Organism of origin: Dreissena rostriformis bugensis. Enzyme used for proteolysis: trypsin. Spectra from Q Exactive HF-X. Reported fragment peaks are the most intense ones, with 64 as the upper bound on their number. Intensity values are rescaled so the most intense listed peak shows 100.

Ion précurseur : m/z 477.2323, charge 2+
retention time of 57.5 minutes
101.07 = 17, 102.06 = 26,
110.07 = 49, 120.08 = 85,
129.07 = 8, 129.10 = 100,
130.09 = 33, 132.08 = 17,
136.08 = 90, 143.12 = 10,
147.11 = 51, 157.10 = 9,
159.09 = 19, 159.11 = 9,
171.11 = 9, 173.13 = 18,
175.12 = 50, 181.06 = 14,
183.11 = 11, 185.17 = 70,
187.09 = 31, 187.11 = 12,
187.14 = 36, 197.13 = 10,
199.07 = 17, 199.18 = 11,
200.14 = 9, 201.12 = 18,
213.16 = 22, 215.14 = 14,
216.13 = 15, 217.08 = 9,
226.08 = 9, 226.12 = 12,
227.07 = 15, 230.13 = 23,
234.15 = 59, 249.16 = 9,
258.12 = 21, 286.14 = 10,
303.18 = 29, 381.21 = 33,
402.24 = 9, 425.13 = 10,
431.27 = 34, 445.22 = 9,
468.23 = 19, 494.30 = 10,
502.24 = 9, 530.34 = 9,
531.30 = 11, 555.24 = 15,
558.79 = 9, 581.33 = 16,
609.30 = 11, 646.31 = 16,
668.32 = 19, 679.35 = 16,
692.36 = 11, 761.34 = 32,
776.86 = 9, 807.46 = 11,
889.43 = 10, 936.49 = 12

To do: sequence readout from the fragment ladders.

With a charge of 2+, the precursor at m/z 477.2323 amounts to 952.450 Da as a neutral molecule.

y-ion ladder, read starting at the C-terminus, from H2O plus a proton (19.018):
y1 147.11: +128.09 = K
y2 234.15: +87.04 = S
y3 381.21: +147.06 = F
y4 494.30: +113.09 = L/I
y5 581.33: +87.03 = S
Last y ion to MH+: 372.13 = a gap that this step does not resolve

So far the sequence reads <gap 372.13>SLFSK, with masses in place of the unread parts. Leu and Ile weigh the same, so both are written L.

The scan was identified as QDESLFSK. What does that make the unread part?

The gap of 372.13 is QDE, calculated 372.128.
The whole peptide comes to 952.450 Da, against 952.450 measured.

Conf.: near certain
Labelled peaks: 147.11 [y1]; 234.15 [y2]; 381.21 [y3]; 494.30 [y4]; 581.33 [y5]; 129.10 [y1-18]; 130.09 [y1-17]; 216.13 [y2-18]; 692.36 [y6-18]; 226.08 [b2-18]; 227.07 [b2-17]; 555.24 [b5-18]; 101.07 [a1]; 468.23 [parent-18^2]; 102.06 [Imm-E]; 120.08 [Imm-F]